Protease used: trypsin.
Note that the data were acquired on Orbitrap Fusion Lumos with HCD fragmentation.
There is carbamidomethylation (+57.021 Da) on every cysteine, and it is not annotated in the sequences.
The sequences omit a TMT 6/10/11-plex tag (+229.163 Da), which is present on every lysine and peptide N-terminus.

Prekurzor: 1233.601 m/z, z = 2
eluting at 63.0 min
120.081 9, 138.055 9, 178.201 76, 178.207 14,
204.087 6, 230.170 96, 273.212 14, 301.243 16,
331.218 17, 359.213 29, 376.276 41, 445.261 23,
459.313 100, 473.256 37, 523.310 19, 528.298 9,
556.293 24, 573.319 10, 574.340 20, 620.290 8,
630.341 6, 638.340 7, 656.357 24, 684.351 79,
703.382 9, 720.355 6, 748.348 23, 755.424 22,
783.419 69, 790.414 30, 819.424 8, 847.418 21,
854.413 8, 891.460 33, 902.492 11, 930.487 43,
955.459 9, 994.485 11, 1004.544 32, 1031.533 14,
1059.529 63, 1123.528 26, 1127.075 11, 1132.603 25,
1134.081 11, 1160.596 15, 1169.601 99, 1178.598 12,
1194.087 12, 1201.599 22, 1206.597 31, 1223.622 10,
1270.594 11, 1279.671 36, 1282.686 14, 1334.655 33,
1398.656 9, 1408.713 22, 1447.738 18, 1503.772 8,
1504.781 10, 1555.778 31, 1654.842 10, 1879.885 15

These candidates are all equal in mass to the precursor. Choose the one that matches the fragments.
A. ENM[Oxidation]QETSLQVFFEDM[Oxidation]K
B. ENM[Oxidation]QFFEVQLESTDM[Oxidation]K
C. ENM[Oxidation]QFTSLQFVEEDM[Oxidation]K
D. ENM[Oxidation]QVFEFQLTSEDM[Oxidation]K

Chosen: D (ENM[Oxidation]QVFEFQLTSEDM[Oxidation]K).

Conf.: confident, 99%
Annotated peaks: 459.313 y2-CH4SO, 230.170 whole tag, 684.351 b4-CH4SO, 783.419 b5-CH4SO, 1059.529 b7-CH4SO, 930.487 b6-CH4SO, 376.276 y1, 473.256 b2, 1279.671 y9-CH4SO, 1334.655 b9-CH4SO, 891.460 y6-CH4SO, 1004.544 y7-CH4SO, 1206.597 b8-CH4SO, 1555.778 y11-CH4SO, 790.414 y5-CH4SO, 359.213 b1, 1123.528 b7, 1132.603 y8-CH4SO, 556.293 b3-CH4SO, 445.261 a2, 748.348 b4, 1201.599 precursor-CH4SO++, 1408.713 y10-CH4SO, 847.418 b5, 574.340 y3-CH4SO, 523.310 y2, 1447.738 b10-CH4SO, 331.218 a1, 1879.885 b14-CH4SO, 1178.598 y8-H2O, 994.485 b6, 1270.594 b8, 1654.842 y12-CH4SO, 703.382 y4-CH4SO, 955.459 y6, 120.081 immonium F, 1398.656 b9, 854.413 y5, 620.290 b3, 819.424 a5, 638.340 y3, 720.355 a4